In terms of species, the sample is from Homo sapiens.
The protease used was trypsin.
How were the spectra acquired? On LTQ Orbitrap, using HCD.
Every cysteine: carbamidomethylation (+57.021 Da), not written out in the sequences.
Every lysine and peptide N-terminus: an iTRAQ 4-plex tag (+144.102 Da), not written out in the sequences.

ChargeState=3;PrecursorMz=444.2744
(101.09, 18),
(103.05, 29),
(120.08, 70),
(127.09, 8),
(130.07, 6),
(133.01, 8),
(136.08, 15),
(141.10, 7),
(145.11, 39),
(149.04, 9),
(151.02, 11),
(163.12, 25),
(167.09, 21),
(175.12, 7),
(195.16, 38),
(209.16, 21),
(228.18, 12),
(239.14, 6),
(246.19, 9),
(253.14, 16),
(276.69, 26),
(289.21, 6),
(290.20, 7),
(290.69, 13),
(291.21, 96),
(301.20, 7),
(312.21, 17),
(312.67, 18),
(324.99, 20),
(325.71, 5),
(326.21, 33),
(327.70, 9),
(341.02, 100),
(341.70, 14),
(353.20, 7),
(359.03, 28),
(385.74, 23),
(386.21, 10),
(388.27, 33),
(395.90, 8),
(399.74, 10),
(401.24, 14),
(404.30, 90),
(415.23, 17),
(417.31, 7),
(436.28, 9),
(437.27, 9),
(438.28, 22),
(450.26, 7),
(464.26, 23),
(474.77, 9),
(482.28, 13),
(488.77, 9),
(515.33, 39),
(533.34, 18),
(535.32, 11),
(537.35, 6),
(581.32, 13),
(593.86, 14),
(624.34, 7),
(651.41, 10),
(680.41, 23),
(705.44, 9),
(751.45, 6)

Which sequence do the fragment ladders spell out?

With m/z 444.2744 and charge 3+, the precursor has a neutral mass of 1329.801 Da.

The y series is read from the C-terminus and starts from water plus a proton (19.018):
y1 291.21: +272.19 = K(+144.10)
y2 404.30: +113.09 = L/I
y3 533.34: +129.04 = E
y4 680.41: +147.07 = F
y5 751.45: +71.04 = A
Delta (MH+ - last y): 579.36 = possibly K(+144.10) + Y, after taking off the terminal +144.10 (order not shown)

b series from the N-terminal end, starting value H+ (1.007):
b1 417.31: +416.30 = K(+144.10) with the terminal +144.10
b3 651.41: +234.10 = possibly A + Y, or F + S, or H + P (order not shown)

Given the precursor mass, the b ion at 417.31 and the y ion at 751.45 break bonds that are 163.06 apart: Y

Assigned peptide KYAFELK, theoretical mass 1329.802 Da. These steps cannot tell L from I.

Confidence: confident
Annotation:
120.08	Imm-F
136.08	Imm-Y
145.11	tag ion
209.16	b1^2
290.69	b2^2
291.21	y1
326.21	b3^2
399.74	b4^2
404.30	y2
417.31	b1
464.26	b5^2
515.33	y3-H2O
533.34	y3
651.41	b3
680.41	y4
751.45	y5